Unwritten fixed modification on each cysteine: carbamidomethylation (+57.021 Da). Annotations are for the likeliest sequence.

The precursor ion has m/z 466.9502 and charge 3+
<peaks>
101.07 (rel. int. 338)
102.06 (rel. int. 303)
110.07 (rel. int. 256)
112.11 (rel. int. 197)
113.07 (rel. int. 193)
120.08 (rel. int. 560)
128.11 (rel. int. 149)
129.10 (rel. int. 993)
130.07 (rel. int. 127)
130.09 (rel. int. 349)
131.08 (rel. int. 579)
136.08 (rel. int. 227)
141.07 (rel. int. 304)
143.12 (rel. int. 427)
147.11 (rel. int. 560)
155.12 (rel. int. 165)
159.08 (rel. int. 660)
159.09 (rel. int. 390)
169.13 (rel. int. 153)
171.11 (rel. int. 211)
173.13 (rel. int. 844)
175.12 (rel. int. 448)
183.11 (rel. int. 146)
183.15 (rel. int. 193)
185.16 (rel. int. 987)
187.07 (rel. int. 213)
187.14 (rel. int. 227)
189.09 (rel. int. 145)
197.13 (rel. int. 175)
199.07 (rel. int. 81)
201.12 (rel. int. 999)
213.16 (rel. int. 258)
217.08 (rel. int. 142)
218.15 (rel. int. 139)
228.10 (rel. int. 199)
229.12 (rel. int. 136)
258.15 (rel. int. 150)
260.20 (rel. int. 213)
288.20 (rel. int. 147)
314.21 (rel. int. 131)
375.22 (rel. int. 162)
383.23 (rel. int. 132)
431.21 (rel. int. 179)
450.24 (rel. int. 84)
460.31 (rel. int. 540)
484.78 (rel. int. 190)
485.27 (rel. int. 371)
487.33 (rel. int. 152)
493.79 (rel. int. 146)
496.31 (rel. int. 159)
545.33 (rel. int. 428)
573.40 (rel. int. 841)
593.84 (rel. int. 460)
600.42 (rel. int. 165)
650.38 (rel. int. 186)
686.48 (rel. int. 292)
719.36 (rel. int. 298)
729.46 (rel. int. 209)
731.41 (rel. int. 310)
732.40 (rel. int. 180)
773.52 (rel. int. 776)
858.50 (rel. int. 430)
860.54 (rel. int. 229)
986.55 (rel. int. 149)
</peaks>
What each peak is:
101.07 Q immonium
102.06 E immonium
175.12 y1+
185.16 a2+
213.16 b2+
288.20 y2+
314.21 internal-LSL
484.78 y8-H2O++
485.27 y8-NH3++
487.33 y4+
493.79 y8++
593.84 y10++
600.42 y5+
650.38 y11++
729.46 y6+
858.50 y7+
986.55 y8+
ID: VLSLQEEIAKLR, probability 99%
Mods: none; Molecular formula: C62H111N17O19; Calculated mass: 1397.8242 Da; Precursor mass error: +3.3 ppm; Intensity explained: 25%; Bond coverage: 9 of 11; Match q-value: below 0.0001
Probable co-eluting peptide: ASSLISLLK (2+, m/z 466.30): y1+ 147.11, b2+ 159.08, y2+ 260.20, y4+ 460.31, y5+ 573.40, y6+ 686.48, y7+ 773.52, y8+ 860.54

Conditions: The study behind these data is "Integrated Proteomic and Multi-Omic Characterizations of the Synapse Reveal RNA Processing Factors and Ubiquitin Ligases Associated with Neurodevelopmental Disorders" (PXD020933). The study covers Homo sapiens and Mus musculus. Sample details: strain: hiPSC-derived induced neurons; material: induced neurons; time: 3 weeks; extract: postsynaptic density fraction. The digest was prepared with trypsin. The fragmentation method was HCD, and the measurements were made on Q Exactive.